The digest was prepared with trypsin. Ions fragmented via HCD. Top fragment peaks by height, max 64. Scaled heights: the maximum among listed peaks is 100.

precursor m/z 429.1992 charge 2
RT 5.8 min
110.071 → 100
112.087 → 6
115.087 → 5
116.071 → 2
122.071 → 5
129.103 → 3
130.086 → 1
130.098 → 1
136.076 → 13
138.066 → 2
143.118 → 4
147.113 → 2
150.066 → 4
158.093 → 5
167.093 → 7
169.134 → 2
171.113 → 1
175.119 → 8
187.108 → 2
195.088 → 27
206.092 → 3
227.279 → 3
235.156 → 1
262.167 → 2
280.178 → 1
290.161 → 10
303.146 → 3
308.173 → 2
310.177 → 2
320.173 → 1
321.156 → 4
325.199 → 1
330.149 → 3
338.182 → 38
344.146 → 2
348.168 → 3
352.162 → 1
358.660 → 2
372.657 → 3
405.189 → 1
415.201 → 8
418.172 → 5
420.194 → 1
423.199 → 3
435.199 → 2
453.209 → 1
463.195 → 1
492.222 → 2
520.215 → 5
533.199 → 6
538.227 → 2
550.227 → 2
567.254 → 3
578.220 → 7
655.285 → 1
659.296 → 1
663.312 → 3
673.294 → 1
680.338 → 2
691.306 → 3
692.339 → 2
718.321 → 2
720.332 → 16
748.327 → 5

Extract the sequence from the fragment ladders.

For precursor m/z 429.1992 and charge 2+: neutral mass 856.384 Da.

y series | from C-terminus | start H2O + H+ (19.018):
y1 175.119: +156.101 = R
y2 338.182: +163.063 = Y
y3 435.199: +97.017 = N(-17.03)
y4 550.227: +115.028 = D
y5 663.312: +113.085 = L/I
y6 720.332: +57.020 = G
From the last y ion to the intact peptide (MH+): 137.06 = H

b series | from N-terminus | start H+ (1.007):
b2 195.088: +194.081 = possibly G + H
b3 308.173: +113.085 = L/I
b4 423.199: +115.026 = D
b5 520.215: +97.016 = N(-17.03)
Delta mass, final b ion to full peptide (MH+ minus water): 319.17 = possibly R + Y

With a calculated mass of 856.383 Da, HGLDN[Ammonia-loss]YR is the matched peptide. The masses do not tell L from I, so that choice is not read from the ladders.

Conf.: very likely, 90%
Annotation:
- 175.12: y1
- 338.18: y2
- 435.20: y3
- 550.23: y4
- 663.31: y5
- 720.33: y6
- 195.09: b2
- 308.17: b3
- 423.20: b4
- 520.22: b5
- 158.09: y1-17
- 320.17: y2-18
- 321.16: y2-17
- 418.17: y3-17
- 533.20: y4-17
- 290.16: b3-18
- 405.19: b4-18
- 167.09: a2
- 280.18: a3
- 492.22: a5
- 420.19: p-18(2+)
- 143.12: GL-28 internal
- 171.11: GL internal
- 110.07: immonium H
- 112.09: immonium R-17
- 136.08: immonium Y